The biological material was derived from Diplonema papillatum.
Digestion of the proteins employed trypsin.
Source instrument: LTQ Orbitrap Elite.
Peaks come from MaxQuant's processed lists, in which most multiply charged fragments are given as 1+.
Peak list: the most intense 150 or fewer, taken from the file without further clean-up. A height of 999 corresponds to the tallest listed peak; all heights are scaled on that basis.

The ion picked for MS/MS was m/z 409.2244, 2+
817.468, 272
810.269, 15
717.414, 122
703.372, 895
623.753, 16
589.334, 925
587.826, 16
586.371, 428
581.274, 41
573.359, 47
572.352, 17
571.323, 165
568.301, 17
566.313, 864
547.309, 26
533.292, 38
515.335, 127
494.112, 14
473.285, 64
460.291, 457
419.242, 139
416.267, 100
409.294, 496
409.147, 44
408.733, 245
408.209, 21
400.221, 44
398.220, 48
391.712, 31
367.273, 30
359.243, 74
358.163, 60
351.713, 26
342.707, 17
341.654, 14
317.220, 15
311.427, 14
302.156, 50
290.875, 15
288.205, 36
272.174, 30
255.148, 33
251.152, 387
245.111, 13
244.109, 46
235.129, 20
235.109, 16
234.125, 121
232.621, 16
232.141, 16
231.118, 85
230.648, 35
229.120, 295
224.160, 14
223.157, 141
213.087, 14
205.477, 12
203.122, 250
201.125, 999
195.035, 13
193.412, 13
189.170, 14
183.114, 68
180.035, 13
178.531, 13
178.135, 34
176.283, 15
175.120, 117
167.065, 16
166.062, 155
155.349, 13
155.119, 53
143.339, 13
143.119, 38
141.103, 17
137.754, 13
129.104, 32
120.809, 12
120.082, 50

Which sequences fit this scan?
DLETAIR, probability 0.95

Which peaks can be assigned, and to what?
  175.12 y1
  288.21 y2
  359.24 y3
  460.29 y4
  230.65 y4++
  589.33 y5
  351.71 y6++
  229.12 b2
  358.16 b3
  571.32 y5-H2O
  342.71 y6-H2O++
  201.13 a2
  400.22 prec-H2O++

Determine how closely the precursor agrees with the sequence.
The m/z should be 409.2243 in theory, so the error is +0.1 ppm.

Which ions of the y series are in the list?
y1, y2, y3, y4, y5 and y6.

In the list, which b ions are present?
b2 and b3.